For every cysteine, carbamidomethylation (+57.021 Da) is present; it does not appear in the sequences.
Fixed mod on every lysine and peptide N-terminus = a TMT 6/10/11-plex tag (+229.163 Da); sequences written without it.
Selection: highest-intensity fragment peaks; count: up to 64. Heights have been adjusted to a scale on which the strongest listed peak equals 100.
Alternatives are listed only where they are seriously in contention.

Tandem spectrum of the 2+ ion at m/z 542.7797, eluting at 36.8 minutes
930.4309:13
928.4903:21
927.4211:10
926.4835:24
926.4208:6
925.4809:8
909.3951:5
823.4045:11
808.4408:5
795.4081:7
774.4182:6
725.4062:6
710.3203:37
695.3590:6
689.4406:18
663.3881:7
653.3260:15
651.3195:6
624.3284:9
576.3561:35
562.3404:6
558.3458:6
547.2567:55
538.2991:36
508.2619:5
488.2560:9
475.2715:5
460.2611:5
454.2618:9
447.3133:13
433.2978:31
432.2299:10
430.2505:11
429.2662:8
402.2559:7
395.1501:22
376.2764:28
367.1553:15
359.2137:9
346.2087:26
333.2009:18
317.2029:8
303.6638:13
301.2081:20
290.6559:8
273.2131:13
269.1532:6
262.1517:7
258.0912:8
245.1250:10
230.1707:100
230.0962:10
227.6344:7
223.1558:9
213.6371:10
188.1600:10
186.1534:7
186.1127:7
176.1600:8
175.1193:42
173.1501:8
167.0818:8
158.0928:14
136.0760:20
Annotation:
y1: 175.1193
y2: 262.1517
y4: 538.2991
y5: 653.3260
b1: 317.2029
b2: 432.2299
b3: 547.2567
b4: 710.3203
b5: 823.4045
y1-NH3: 158.0928
y2-NH3: 245.1250
a5: 795.4081
Y immonium: 136.0760
cleaved tag: 230.1707
Candidate: SDDYLSR
Chance of being right: 99%
Alternatives: none in contention
Modifications: only the fixed ones | Chemical formula: C43[13C]4H74N11[15N]O17 | Theoretical neutral mass: 1083.5399 Da | Mass error: +4.5 ppm | Matched intensity: 40% | Backbone bonds with an ion: 6 of 6 | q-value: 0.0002 | From protein: Rho GTPase-activating protein 23 (Arhgap23, Q69ZH9) | Position in protein: 351-357 | Measured neutral mass: 1083.545 Da | Order not shown by the fragments: none

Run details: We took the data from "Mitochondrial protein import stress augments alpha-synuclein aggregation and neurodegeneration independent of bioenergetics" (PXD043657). The specimen is from Mus musculus. Sample details: material: spinal cord, Triton X-100 insoluble fraction; extract: 0.5% Triton X-100 insoluble fraction. Protease used: trypsin. MS used: Orbitrap Fusion Lumos.